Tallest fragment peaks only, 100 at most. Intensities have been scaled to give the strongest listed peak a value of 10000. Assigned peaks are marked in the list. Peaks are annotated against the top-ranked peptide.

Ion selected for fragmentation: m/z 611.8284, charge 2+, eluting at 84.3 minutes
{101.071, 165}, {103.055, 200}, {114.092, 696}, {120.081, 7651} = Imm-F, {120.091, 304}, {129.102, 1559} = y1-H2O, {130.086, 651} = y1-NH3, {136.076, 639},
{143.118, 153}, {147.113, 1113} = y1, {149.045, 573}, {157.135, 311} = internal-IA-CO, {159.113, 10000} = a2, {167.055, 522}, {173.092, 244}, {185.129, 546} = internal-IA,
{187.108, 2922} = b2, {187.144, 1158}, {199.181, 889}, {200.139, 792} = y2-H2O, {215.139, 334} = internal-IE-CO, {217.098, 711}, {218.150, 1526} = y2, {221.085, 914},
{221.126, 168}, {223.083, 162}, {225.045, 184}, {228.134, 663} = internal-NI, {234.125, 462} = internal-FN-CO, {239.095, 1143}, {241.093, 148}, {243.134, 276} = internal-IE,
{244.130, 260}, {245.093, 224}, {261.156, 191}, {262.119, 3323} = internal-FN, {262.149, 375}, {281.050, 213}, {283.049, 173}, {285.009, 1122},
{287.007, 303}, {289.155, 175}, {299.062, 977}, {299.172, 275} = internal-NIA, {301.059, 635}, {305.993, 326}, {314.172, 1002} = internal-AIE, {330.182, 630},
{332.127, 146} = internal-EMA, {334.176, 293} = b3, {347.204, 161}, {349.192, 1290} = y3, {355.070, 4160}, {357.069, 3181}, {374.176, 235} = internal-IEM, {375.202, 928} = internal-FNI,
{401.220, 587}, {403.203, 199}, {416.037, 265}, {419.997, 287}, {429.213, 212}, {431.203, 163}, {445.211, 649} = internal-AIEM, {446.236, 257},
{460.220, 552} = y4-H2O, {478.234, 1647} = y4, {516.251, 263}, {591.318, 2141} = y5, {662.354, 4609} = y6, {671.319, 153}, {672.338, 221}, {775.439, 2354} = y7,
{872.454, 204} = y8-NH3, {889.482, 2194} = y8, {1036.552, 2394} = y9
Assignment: SVFNIAIEMAK, 99%
Elemental formula: C55H91N13O16S | Calculated monoisotopic mass: 1221.6427 Da | Bond coverage: 9 of 10 | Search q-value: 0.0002 | Order not fixed by the main ion series: S1-V2

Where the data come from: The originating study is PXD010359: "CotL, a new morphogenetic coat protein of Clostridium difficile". Organism of origin: Clostridioides difficile 630. The sample: strain: 630; material: spores; extract: total spore proteins, urea 8 M. Enzymatic digestion was performed using trypsin. Instrument = Q Exactive HF; fragmentation = HCD.